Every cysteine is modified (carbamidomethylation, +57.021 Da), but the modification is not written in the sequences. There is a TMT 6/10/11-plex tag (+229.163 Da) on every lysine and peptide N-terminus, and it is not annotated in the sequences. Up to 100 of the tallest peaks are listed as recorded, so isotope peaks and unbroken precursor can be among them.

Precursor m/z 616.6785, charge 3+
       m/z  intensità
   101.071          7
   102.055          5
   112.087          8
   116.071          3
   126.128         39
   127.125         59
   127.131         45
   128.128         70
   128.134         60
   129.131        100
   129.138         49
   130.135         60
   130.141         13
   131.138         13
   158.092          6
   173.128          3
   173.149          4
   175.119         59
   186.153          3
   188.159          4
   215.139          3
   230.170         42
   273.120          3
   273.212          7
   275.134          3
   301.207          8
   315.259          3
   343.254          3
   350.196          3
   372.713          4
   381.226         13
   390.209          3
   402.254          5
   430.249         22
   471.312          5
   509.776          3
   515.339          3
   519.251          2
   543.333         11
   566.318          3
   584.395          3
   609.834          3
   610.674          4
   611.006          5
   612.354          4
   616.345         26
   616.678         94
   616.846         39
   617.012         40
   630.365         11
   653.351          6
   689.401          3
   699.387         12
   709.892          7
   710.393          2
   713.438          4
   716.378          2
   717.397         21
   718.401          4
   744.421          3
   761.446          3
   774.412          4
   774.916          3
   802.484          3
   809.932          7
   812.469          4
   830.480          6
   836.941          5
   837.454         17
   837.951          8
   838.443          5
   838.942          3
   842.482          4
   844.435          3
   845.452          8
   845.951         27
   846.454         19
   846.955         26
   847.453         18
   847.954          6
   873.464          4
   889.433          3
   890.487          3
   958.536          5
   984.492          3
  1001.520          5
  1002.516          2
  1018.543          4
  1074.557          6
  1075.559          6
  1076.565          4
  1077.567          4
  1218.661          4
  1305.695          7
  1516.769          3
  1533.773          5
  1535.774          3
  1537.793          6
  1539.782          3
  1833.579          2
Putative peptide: AEISSIQENKDR
Est. probability: 99%
Calculated mass: 1847.0154 Da
Precursor mass error: -1.0 ppm
Matched intensity: 78%
Taxon: Mus musculus
Measured neutral mass: 1847.014 Da
Stretches of unproven order: N9-D11
Peak assignments: 175.12: y1 +R | 761.45: y4 +NKD | 381.23: y4 2+ | 890.49: y5 +E | 1018.54: y6 +Q | 509.78: y6 2+ | 566.32: y7 2+ +I | 1218.66: y8 +S | 609.83: y8 2+ | 1305.70: y9 +S | 653.35: y9 2+ | 709.89: y10 2+ +I | 774.41: y11 2+ +E | 301.21: b1 +A | 430.25: b2 +E | 543.33: b3 +I | 630.37: b4 +S | 717.40: b5 +S | 830.48: b6 +I | 958.54: b7 +Q | 837.45: b11 2+ | 158.09: y1-NH3 | 273.12: y2-NH3 | 744.42: y4-NH3 | 372.71: y4-NH3 2+ | 873.46: y5-NH3 | 1001.52: y6-NH3 | 612.35: b4-H2O | 699.39: b5-H2O | 812.47: b6-H2O | 273.21: a1 | 402.25: a2 | 515.34: a3 | 689.40: a5 | 802.48: a6 | 610.67: prec-H2O 3+ | 611.01: prec-NH3 3+ | 616.68: prec 3+ | 716.38: int. ENKD | 101.07: Q immonium | 102.06: E immonium | 112.09: R-NH3 immonium | 230.17: whole tag | 126.13: reporter ion | 127.13: reporter ion | 127.13: reporter ion | 128.13: reporter ion | 128.13: reporter ion | 129.13: reporter ion | 129.14: reporter ion | 130.14: reporter ion | 130.14: reporter ion | 131.14: reporter ion | 617.01: prec 3+ 13C | 710.39: y10 2+ 13C | 718.40: b5 13C | 774.92: y11 2+ 13C | 837.95: b11 2+ 13C | 1002.52: y6-NH3 13C
Probably mixed in: LQLEEQSR (2+, m/z 616.35): 390.21: y3 | 471.31: b2 | 519.25: y4 | 584.40: b3 | 713.44: b4 | 842.48: b5 | 889.43: y7

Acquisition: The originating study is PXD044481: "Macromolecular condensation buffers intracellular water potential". The sample material stems from Mus musculus. Experimental condition: material: primary lung fibroblasts; tmt channels: control, hypoosmotic, hyperosmotic, low temperature, high temperature (duplicates) mixed in one run. The protease here was trypsin. Note that the data were acquired on Q Exactive with HCD fragmentation.